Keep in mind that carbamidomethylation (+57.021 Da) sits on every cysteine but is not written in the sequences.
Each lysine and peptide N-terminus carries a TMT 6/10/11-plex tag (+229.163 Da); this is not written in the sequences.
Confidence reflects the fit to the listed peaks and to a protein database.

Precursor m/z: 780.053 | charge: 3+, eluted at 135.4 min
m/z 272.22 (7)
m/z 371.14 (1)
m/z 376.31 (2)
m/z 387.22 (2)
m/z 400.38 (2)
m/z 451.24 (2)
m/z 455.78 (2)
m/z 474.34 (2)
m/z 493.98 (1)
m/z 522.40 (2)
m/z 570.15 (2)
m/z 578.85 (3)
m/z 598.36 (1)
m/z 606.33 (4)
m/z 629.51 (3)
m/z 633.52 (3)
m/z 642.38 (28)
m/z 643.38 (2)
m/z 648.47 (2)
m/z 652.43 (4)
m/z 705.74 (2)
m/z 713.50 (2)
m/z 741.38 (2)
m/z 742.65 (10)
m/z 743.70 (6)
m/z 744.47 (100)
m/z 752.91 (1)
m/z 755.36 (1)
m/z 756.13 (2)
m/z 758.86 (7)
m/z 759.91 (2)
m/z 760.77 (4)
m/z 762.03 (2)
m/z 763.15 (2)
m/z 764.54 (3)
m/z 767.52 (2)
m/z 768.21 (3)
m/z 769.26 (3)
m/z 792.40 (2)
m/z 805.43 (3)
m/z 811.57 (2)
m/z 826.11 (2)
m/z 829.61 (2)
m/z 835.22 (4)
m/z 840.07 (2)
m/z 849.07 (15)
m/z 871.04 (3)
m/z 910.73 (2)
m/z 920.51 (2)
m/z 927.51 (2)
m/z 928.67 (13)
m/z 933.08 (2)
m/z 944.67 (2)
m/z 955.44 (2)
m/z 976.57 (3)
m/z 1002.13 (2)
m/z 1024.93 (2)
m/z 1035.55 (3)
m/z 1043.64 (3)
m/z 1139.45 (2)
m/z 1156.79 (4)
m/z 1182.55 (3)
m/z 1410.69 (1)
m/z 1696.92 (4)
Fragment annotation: 272.22 = y2 +PR, 387.22 = y3 +D, 474.34 = y4 +S, 642.38 = y6 +PA, 805.43 = y7 +Y, 920.51 = y8 +D, 1035.55 = y9 +D, 1182.55 = y10 +M[+15.9949], 1410.69 = y12 +DL, 400.38 = b2 +AV, 629.51 = b4 +TQ, 742.65 = b5 +I, 829.61 = b6 +S, 928.67 = b7 +V, 1043.64 = b8 +D, 522.40 = b8++, 1156.79 = b9 +L, 578.85 = b9++, 652.43 = b10++ +M[+15.9949], 1696.92 = b13 +DDY, 849.07 = b13++, 976.57 = b16++ +PAS, 840.07 = b13-H2O++, 643.38 = y6 M+1, 743.70 = b5 M+1
Leading candidate: AVTQISVDLM[+15.9949]DDYPASDPR, confident
Mods: oxidation on M10; Matched intensity: 41%; Backbone bonds with an ion: 14 of 18; Protein's organism: Homo sapiens; Measured neutral mass: 2337.137 Da; Order taken from the database: A1-V2, T3-Q4, P14-A15, P18-R19

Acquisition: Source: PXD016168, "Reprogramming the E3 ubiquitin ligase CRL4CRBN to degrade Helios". Sample organism: Homo sapiens. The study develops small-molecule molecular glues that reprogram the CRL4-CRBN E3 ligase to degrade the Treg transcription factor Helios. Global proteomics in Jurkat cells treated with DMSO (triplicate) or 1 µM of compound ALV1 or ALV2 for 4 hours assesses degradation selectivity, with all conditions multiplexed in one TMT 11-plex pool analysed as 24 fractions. Sample conditions: run type: fraction series; strain: Jurkat; material: cells; health: T-cell acute lymphoblastic leukemia cell line; time: 4 hours; tmt channels: vehicle (DMSO) x3, ALV1 1 µM, ALV2 1 µM; fraction: 19. The proteins had been digested by trypsin. The measurements used Orbitrap Fusion Lumos as the mass spectrometer and CID for fragmentation. The fragment scans are low resolution (about ±0.5 m/z).